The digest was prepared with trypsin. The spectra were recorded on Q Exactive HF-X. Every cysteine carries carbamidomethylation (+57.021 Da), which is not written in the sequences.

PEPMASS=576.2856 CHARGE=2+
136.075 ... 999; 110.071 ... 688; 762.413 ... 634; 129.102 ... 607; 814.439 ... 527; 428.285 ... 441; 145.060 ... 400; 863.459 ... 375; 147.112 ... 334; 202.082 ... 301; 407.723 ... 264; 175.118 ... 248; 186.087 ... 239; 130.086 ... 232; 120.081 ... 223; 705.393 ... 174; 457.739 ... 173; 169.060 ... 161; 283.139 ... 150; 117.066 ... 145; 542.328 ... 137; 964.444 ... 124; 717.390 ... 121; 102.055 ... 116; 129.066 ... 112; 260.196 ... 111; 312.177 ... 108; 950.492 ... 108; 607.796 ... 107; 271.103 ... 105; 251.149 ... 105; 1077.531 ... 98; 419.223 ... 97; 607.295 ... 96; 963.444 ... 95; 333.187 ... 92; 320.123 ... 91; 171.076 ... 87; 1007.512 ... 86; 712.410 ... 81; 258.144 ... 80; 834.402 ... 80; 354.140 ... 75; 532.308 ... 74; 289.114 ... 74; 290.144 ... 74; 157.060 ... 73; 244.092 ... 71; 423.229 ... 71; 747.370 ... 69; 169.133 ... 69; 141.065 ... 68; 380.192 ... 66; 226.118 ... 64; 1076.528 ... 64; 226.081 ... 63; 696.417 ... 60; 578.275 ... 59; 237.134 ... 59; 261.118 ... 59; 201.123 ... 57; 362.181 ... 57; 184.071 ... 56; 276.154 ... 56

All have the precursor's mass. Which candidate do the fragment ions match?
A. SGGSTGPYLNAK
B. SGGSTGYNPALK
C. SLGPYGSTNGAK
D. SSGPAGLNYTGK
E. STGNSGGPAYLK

B fits best. Ion matches (b and y): 9 for A, 12 for B, 3 for C, 1 for D and 3 for E.

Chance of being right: 99%
Labelled peaks: 117.07 (a2); 129.10 (y1-H2O); 130.09 (y1-NH3); 136.08 (immonium Y); 145.06 (b2); 147.11 (y1); 184.07 (b3-H2O); 202.08 (b3); 260.20 (y2); 261.12 (a4); 271.10 (b4-H2O); 283.14 (NPA internal); 289.11 (b4); 423.23 (y8-H2O²⁺); 428.29 (y4); 542.33 (y5); 705.39 (y6); 762.41 (y7); 863.46 (y8); 950.49 (y9); 1007.51 (y10)